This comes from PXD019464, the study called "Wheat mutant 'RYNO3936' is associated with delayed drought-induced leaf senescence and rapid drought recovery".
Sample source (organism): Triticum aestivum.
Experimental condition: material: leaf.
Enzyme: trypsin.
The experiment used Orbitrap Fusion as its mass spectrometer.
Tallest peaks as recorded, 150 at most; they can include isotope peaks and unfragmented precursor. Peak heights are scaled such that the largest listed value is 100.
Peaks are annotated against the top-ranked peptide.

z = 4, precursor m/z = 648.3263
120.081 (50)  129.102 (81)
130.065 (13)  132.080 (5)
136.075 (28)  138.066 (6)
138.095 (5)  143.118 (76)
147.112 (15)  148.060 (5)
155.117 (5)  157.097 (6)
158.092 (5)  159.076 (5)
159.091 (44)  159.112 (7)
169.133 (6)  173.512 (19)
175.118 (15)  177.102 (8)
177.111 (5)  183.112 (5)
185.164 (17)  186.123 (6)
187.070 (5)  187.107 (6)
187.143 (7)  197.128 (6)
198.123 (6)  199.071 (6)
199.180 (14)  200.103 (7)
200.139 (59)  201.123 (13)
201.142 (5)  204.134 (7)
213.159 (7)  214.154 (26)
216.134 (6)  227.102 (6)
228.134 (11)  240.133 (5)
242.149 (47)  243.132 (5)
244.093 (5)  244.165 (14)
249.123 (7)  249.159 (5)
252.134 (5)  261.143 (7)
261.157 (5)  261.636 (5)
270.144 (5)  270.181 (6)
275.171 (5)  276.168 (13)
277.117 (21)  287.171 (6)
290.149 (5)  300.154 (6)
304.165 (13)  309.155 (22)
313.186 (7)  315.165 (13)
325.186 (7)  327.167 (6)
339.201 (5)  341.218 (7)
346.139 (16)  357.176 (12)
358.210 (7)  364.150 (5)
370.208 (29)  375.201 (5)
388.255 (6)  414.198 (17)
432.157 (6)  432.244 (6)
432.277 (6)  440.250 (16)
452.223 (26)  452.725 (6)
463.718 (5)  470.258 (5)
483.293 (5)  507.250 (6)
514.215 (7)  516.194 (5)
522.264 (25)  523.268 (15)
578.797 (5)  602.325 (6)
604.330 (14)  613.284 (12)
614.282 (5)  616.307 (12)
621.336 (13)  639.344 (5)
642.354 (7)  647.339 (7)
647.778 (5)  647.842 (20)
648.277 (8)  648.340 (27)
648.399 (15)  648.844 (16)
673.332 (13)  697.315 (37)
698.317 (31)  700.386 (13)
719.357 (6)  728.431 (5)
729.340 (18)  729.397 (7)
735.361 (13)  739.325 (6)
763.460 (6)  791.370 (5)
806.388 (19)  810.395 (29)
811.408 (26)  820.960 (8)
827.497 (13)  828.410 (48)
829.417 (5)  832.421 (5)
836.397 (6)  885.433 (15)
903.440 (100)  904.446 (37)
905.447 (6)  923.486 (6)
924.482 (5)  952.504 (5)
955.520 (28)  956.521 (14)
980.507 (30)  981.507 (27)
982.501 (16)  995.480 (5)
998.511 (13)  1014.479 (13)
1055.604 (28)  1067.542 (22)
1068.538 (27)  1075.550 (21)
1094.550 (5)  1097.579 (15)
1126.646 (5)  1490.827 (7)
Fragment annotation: 147.112: y1 +K, 275.171: y3 +GA, 388.255: y4 +L, 604.330: y6 +TD, 719.357: y7 +D, 806.388: y8 +S, 903.440: y9 +P, 452.223: y9++, 216.134: b2 +SK, 313.186: b3 +P, 157.097: b3++, 729.340: b7, 828.410: b8 +V, 998.511: b10 +IG, 1097.579: b11 +V, 129.102: y1-H2O, 200.139: y2-H2O, 201.123: y2-NH3, 885.433: y9-H2O, 1014.479: y10-NH3, 507.250: y10-H2O++, 198.123: b2-H2O, 810.395: b8-H2O, 923.486: b9-H2O, 980.507: b10-H2O, 242.149: int(LGA), 270.181: int(VIG), 304.165: int(GVF), 315.165: int(SVQ), 325.186: int(VQP), 346.139: int(FES-H2O), 357.176: int(DLGA), 364.150: int(FES), 514.215: int(PETGE), 516.194: int(PSDTD), 613.284: int(PETGEV), 120.081: imm F, 201.142: y2-H2O iso1, 452.725: y9++ iso1, 614.282: int(PETGEV) iso1, 829.417: b8 iso1, 904.446: y9 iso1, 905.447: y9 iso2, 924.482: b9-H2O iso1, 981.507: b10-H2O iso1
Best hit: SKPETGEVIGVFESVQPSDTDLGAK (confidence 98%)
PTMs: none
Elemental formula: C112H180N28O42
Calculated monoisotopic mass: 2589.2810 Da
Explained intensity: 41%
Stretches of unproven order: S1-K2, E4-E7, I9-G10, F12-Q16, T20-D21, G23-A24